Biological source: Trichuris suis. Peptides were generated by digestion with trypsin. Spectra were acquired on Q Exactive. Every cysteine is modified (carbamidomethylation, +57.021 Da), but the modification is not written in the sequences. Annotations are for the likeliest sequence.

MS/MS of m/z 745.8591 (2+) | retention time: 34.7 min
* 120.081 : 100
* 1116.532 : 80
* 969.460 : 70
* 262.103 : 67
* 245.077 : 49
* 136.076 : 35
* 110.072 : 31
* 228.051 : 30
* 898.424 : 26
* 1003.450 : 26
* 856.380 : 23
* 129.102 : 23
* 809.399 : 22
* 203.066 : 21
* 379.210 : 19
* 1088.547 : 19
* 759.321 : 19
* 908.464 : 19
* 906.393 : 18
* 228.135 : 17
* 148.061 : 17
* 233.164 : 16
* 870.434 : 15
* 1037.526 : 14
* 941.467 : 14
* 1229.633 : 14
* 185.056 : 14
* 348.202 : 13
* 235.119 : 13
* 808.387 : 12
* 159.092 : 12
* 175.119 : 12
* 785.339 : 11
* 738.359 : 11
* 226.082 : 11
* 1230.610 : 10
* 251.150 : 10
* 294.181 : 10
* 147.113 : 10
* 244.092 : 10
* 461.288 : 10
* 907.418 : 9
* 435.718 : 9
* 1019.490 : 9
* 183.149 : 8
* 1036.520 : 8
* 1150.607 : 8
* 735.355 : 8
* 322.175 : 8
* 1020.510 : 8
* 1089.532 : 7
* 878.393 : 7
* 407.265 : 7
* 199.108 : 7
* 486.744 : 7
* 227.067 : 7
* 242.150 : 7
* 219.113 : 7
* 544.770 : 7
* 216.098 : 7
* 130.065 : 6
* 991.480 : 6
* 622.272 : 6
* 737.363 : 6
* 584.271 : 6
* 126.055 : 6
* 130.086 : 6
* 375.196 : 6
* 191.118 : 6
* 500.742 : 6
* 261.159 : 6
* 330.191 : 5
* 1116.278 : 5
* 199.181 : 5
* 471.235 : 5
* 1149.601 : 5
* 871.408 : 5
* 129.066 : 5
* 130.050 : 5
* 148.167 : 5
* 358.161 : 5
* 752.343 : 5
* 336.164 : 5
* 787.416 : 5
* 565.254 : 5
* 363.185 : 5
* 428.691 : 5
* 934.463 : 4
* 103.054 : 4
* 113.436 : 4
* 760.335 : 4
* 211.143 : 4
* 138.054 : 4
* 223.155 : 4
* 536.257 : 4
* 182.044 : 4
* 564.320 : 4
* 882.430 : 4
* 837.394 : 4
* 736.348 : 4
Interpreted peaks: y1 = 148.061, y2 = 262.103, b2 = 211.143, b3 = 348.202, b4 = 461.288, b7 = 735.355, b8 = 898.424, b9 = 969.460, b10 = 1116.532, y1-H2O = 130.050, y2-H2O = 244.092, y2-NH3 = 245.077, y3-NH3 = 358.161, b3-H2O = 330.191, a2 = 183.149, a8 = 870.434, a9 = 941.467, int. AF-CO = 191.118, int. AF = 219.113, int. HL-CO = 223.155, int. IN = 228.135, int. FI-CO = 233.164, int. PH = 235.119, int. HL = 251.150, int. FI = 261.159, int. PHLGC = 565.254, int. PHLGCG = 622.272, imm H = 110.072, imm F = 120.081, imm Y = 136.076
Possible sequences:
- LPHLGCGYAFINE	99%
Modifications: only the fixed ones
Precursor mass error: +0.8 ppm
Matched intensity: 50%
Bonds covered: 9 of 12
Precursor neutral mass: 1489.704 Da
Order taken from the database: L1-P2, G5-G7